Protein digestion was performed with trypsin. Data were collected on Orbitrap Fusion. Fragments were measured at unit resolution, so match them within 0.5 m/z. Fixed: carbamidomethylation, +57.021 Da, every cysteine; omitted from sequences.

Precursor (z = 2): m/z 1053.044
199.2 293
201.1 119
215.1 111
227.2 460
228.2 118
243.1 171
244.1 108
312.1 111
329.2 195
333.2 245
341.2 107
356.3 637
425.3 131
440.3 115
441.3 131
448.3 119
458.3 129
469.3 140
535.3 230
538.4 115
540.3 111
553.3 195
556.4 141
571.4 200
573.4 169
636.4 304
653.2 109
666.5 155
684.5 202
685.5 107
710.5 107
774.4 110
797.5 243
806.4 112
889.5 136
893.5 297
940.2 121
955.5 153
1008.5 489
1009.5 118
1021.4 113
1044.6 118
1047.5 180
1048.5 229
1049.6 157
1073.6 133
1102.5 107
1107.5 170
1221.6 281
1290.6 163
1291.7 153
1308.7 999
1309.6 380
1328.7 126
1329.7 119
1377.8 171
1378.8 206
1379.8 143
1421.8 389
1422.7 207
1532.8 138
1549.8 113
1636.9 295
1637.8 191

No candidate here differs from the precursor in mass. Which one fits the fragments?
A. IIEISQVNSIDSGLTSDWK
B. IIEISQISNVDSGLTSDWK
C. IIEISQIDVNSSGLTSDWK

Which one? B, IIEISQISNVDSGLTSDWK.

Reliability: high
Fragment annotation: y2 (333.2); y3 (448.3); y4 (535.3); y5 (636.4); y7 (806.4); y8 (893.5); y9 (1008.5); y10 (1107.5); y11 (1221.6); y12 (1308.7); y13 (1421.8); y14 (1549.8); y15 (1636.9); y17++ (940.2); b2 (227.2); b3 (356.3); b4 (469.3); b5 (556.4); b6 (684.5); b7 (797.5); y12-H2O (1290.6); y14-NH3 (1532.8); b5-H2O (538.4); b6-H2O (666.5); a2 (199.2); a4 (441.3); b6 isotope (685.5); y9 isotope (1009.5); y12 isotope (1309.6); y13 isotope (1422.7); y15 isotope (1637.8)